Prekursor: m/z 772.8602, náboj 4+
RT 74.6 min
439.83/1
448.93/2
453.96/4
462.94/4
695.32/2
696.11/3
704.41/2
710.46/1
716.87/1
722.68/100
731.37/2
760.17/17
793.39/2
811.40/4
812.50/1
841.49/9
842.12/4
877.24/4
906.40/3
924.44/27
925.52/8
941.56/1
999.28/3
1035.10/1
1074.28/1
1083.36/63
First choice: GDKFDFTIPADEAYGAYDEQHVFDLPK
Probability: 90%
PTMs: none; Calculated monoisotopic mass: 3087.4138 Da; Error: -0.7 ppm; Intensity explained: 89%; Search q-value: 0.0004
Assignments:
- 731.37: y12^2+
- 877.24: y15^2+
- 999.28: y17^2+
- 1083.36: y19^2+
- 722.68: y19^3+
- 811.40: b7
- 924.44: b8
- 462.94: b8^2+
- 704.41: b13^2+
- 793.39: b7-H2O
- 906.40: b8-H2O
- 695.32: b13-H2O^2+
- 760.17: y13^2+ or y20^3+
- 812.50: b7 iso1
- 925.52: b8 iso1

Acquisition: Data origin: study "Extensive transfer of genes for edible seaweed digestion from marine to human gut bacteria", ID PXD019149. The sample was prepared from Bacteroides thetaiotaomicron. Conditions of this sample: strain: 3731. The digesting enzyme was trypsin. Instrument: LTQ Orbitrap Classic (fragmentation by CID). Fragments were measured at unit resolution, so match them within 0.5 m/z.